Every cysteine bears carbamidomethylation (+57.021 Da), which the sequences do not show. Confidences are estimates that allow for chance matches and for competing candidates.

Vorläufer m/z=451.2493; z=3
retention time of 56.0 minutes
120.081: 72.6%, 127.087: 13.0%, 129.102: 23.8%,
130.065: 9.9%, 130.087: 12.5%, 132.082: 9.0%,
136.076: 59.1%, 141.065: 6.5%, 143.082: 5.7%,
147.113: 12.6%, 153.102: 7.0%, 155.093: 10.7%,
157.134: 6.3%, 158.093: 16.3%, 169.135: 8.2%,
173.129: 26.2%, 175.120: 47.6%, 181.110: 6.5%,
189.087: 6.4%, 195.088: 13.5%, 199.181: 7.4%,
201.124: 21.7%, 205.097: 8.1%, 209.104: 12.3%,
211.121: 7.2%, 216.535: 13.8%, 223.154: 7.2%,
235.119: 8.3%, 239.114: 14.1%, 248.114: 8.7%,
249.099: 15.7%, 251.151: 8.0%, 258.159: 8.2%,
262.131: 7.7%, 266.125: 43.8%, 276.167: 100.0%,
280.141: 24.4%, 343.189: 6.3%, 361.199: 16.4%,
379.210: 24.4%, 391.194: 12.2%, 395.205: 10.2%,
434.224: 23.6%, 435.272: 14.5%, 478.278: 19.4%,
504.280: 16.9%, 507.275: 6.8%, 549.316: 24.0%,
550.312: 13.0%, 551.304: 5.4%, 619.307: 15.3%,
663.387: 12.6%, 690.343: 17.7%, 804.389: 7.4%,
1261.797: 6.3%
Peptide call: HQIVAIADIDTR, probability 0.99
Modifications: none
Calculated monoisotopic mass: 1350.7256 Da
Intensity explained: 41%
Bond coverage: 10 of 11
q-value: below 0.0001
Protein match: Carbamoyl phosphate synthase small chain (carA, B4F2U0)
Protein positions: 105-116
Protein's organism: Proteus mirabilis
Precursor neutral mass: 1350.726 Da
Annotation:
y_1-17: 158.09
y_1: 175.12
b_2-18: 248.11
b_2-17: 249.10
y_2-18: 258.16
b_2: 266.13
y_2: 276.17
b_3-18: 361.20
b_3: 379.21
y_3: 391.19
b_4: 478.28
y_4: 504.28
b_5: 549.32
y_5: 619.31
y_6: 690.34

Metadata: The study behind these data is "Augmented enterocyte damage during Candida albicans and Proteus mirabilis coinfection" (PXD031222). The study covers Candida albicans and Proteus mirabilis HI4320. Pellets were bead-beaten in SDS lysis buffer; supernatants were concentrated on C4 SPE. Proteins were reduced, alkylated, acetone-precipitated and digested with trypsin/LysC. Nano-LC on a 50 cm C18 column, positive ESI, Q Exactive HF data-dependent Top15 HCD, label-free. Conditions of this sample: strain: HI4320; medium: KBM cell culture medium; treatment: none (unconditioned medium); time: 5 h. Proteins were subjected to digestion with trypsin. Recorded on Q Exactive HF.